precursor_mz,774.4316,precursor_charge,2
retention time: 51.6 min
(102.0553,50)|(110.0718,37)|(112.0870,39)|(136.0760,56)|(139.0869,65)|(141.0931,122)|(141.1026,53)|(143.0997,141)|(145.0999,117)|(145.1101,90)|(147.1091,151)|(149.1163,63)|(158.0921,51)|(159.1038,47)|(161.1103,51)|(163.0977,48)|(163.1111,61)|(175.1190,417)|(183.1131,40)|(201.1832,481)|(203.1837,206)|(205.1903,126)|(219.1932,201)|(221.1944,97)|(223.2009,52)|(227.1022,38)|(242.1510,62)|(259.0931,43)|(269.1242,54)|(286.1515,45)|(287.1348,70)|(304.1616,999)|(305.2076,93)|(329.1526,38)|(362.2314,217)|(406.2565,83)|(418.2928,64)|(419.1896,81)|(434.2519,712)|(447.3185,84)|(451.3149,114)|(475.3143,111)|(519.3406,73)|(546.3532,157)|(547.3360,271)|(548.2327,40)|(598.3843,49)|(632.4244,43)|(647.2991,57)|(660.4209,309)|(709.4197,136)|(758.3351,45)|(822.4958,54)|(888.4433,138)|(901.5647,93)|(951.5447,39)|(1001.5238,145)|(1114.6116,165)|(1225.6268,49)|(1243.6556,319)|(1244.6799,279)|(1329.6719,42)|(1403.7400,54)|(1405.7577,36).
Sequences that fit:
  (+304.21)-EILLQVEDER	confident, 99%
Mods: an iTRAQ 8-plex tag on the N-terminus
Molecular formula: C60[13C]7H114N17[15N]O23
Calculated mass: 1546.8509 Da
Precursor error: -1.5 ppm
Share of listed intensity explained: 48%
Cleavages seen: 8 of 9
Source protein: Myosin-11 (MYH11, P35749)
Taxon: Homo sapiens
Measured neutral mass: 1546.849 Da
Order taken from the database: L4-Q5
Matched peaks: y1 (175.1190), y2 (304.1616), y3 (419.1896), y4 (548.2327), y5 (647.2991), y7 (888.4433), y8 (1001.5238), y9 (1114.6116), b1 (434.2519), b2 (547.3360), b3 (660.4209), b5 (901.5647), y1-NH3 (158.0921), y2-H2O (286.1515), y2-NH3 (287.1348), y6-NH3 (758.3351), a1 (406.2565), a2 (519.3406), a3 (632.4244), LQ internal (242.1510), imm E (102.0553), imm R-NH3 (112.0870)

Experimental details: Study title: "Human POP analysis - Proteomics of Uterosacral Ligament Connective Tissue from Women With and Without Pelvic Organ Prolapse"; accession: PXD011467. Origin (species): Homo sapiens. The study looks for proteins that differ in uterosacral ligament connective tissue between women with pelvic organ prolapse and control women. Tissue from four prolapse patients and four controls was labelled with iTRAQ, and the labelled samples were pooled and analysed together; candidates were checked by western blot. enzyme=trypsin. The mass spectrometer was Q Exactive.